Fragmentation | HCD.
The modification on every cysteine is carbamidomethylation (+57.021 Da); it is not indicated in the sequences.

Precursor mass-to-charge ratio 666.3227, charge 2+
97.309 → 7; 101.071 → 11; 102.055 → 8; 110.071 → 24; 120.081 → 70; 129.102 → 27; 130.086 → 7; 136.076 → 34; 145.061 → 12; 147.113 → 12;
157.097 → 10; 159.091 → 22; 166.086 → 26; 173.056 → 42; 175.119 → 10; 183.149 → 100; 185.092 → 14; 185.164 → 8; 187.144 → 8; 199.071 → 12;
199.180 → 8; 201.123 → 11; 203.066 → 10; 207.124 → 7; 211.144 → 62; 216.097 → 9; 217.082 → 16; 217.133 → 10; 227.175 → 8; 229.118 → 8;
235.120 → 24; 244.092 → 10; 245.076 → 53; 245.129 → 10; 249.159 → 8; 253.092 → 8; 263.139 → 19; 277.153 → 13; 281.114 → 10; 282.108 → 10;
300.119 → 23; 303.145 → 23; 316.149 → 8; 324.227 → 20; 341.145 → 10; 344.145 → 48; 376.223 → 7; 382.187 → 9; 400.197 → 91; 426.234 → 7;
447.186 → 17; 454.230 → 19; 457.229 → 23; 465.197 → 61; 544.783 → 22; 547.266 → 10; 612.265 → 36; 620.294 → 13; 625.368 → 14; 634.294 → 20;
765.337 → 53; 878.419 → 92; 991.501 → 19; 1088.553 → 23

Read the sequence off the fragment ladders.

Neutral precursor mass: 1330.631 Da, from m/z 666.3227 at charge 2+.

Take water plus a proton (19.018) as the start and read the y series from the C-terminus:
y1 166.086: +147.068 = F
y2 303.145: +137.059 = H
y3 400.197: +97.052 = P
y4 547.266: +147.069 = F
y5 634.294: +87.028 = S
y6 765.337: +131.043 = M
y7 878.419: +113.082 = L/I
y8 991.501: +113.082 = L/I
y9 1088.553: +97.052 = P
Last y -> MH+ (whole peptide): 243.09 = tentatively D + Q, or E + N, or G + W, order unknown

b fragments, read from the N-terminus, starting with one proton (1.007):
b2 173.056: +172.049 = tentatively D + G, order unknown
b3 244.092: +71.036 = A
b4 341.145: +97.053 = P
b5 454.230: +113.085 = L/I

So far the sequence reads (172.049 Da)APLLMSFPHF, with masses in place of the unread parts. Mass does not tell L from I, so L stands for either.

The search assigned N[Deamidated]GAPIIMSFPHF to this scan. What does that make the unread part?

172.049 = N[Deamidated]G (calculated 172.048)
The peptide's calculated mass is 1330.638 Da.

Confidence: 99%
Fragment matches:
166.086,y1 +F
303.145,y2 +H
400.197,y3 +P
547.266,y4 +F
634.294,y5 +S
765.337,y6 +M
878.419,y7 +I
991.501,y8 +I
1088.553,y9 +P
544.783,y9 2+
173.056,b2 +N[Deamidated]G
244.092,b3 +A
341.145,b4 +P
454.230,b5 +I
382.187,y3-H2O
145.061,a2
216.097,a3
426.234,a5
324.227,internal PII
110.071,Imm-H
120.081,Imm-F